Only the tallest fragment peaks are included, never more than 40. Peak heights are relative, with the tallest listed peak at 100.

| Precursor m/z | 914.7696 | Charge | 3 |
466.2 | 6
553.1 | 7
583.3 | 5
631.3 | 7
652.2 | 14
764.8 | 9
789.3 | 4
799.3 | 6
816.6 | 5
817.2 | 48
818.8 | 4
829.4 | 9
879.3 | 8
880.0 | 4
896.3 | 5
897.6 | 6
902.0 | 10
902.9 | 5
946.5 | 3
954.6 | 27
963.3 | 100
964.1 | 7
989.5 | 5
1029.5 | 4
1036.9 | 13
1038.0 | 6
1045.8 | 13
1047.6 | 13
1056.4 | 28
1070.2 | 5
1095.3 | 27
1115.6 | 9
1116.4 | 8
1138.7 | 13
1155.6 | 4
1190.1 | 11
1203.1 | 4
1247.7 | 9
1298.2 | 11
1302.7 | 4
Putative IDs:
1. EFAGLLWPEGNPEFC(+57.02)ETIVSFATK [90%]
PTMs: carbamidomethylation on C15; Calculated monoisotopic mass: 2741.3047 Da; Error: -6.5 ppm; Matched intensity: 73%; Protein match: 2-oxoglutarate-dependent dioxygenase DAO (P0477F03.105, Q7EYC8); Position in protein: 104-127; Protein's organism: Oryza sativa; Observed mass: 2741.287 Da; Residues the ladder does not order: E1-L6, P8-N11, P12-F14, C15-T17, F21-A22, T23-K24
Annotation:
y4+ 466.2
y5+ 553.1
b6+ 631.3
y6+ 652.2
y13++ 764.8
a7+ 789.3
b7-H2O+ 799.3
b7+ 817.2
b8-H2O+ 896.3
y17-H2O++ 954.6
y17++ 963.3
b17++ 989.5
b18-H2O++ 1036.9
b18++ 1045.8
y18-H2O++ 1047.6
y18++ 1056.4
b19++ 1095.3
y10+ 1155.6
b22++ 1247.7
y23-H2O++ or b23++ 1298.2

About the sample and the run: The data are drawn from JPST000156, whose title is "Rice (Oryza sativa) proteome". Species sampled: Oryza sativa. Sample details: material: undifferentiated cultured cells; extract: tryptic digest; fraction: IEF fraction 1. Proteolytic enzyme: trypsin. Instrument for these spectra: LTQ Orbitrap. Fragment tolerance: 0.5 m/z.